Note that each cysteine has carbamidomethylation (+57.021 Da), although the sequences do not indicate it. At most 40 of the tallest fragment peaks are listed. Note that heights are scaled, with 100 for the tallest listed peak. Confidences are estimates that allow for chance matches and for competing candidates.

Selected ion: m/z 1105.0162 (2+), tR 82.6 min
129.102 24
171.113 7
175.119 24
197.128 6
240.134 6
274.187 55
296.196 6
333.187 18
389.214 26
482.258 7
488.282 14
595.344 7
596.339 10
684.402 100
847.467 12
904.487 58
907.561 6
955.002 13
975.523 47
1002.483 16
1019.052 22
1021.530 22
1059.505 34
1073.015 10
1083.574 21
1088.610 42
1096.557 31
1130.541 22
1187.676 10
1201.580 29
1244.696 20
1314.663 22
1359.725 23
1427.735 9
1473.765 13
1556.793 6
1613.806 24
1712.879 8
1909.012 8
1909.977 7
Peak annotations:
175.119 y1
274.187 y2
389.214 y3
488.282 y4
684.402 y6
847.467 y7
904.487 y8
975.523 y9
1088.610 y10
1187.676 y11
1244.696 y12
1359.725 y13
1473.765 y14
171.113 b2
1073.015 p-CH4SO++
197.128 PV internal
296.196 PVV internal
Proposed peptides:
1) GLEECM(ox)NN(deam)GVLAGYPVVDVR (very high)
Chemical formula: C93H149N25O33S2 | Monoisotopic mass: 2208.0191 Da | Intensity explained: 56% | Source protein: Elongation factor G, chloroplastic (AXG93_4577s1040, A0A176W5Y1) | Residues: 637-656 | Protein's organism: Marchantia polymorpha | Precursor neutral mass: 2208.018 Da | Stretches of unproven order: G1-L2, E3-M6, P15-V16

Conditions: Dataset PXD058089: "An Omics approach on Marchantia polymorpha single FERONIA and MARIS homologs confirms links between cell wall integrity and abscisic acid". organism=Marchantia polymorpha. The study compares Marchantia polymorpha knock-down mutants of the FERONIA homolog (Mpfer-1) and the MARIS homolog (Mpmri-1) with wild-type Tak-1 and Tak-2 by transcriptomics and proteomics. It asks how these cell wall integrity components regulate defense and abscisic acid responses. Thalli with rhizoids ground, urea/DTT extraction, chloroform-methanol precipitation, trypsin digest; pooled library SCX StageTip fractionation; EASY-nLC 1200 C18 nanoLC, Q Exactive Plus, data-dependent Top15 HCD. Recorded for this sample: run type: fraction series; material: thallus with rhizoids; pooled conditions: Tak-1, Tak-2, Mpfer-1, Mpmri-1; extract: strong cation exchange fractionation; fraction: SCX fraction 5. Proteins were digested with trypsin. Note that the data were acquired on Q Exactive Plus with HCD fragmentation.